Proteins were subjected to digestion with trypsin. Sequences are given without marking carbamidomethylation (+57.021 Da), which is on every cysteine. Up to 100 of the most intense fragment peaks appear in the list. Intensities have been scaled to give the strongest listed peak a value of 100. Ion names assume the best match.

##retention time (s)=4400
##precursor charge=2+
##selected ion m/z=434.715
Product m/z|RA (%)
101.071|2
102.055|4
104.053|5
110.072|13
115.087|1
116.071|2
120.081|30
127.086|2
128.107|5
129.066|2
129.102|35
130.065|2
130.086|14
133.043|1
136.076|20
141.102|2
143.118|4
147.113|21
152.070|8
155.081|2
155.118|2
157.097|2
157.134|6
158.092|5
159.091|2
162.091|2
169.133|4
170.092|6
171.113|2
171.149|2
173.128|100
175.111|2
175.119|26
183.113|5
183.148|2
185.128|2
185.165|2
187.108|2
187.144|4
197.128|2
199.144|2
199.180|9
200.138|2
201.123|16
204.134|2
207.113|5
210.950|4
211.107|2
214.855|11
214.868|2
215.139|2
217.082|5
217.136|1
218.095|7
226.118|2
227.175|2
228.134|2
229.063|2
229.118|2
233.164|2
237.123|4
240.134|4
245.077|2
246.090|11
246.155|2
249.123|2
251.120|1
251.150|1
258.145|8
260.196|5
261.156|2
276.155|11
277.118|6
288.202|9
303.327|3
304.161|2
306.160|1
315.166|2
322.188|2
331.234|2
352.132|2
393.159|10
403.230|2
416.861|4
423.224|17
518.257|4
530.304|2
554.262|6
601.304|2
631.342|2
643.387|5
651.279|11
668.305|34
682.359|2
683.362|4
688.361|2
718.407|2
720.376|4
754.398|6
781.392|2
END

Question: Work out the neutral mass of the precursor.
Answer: It is 867.415 Da, since (m/z − 1.00728) × 2 gives that value.

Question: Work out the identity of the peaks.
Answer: 102.055 is imm(E) | 104.053 is imm(M) | 120.081 is imm(F) | 129.102 is y1-H2O | 130.086 is y1-NH3 | 147.113 is y1 | 173.128 is a2 | 183.113 is b2-H2O | 200.138 is internal LN-CO | 201.123 is b2 | 218.095 is internal NM-CO | 228.134 is internal LN | 246.090 is internal NM | 249.123 is internal FE-CO | 258.145 is y2-H2O | 276.155 is y2 | 277.118 is internal FE | 315.166 is b3 | 393.159 is internal NMF | 423.224 is y3 | 554.262 is y4 | 651.279 is y5-NH3 | 668.305 is y5 | 781.392 is y6

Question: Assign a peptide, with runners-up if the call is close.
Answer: {"SLNMFEK": "secure, 98%"}

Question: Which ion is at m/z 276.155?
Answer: m/z 276.155 is due to y2, that is, the last 2 residues (EK), charge 1+.

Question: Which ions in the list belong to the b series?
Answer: b2 and b3.

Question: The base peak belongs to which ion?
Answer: The peak at m/z 173.128 belongs to a2, i.e. the first 2 residues (SL), charge 1+, minus CO.

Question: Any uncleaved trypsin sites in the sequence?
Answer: No missed sites.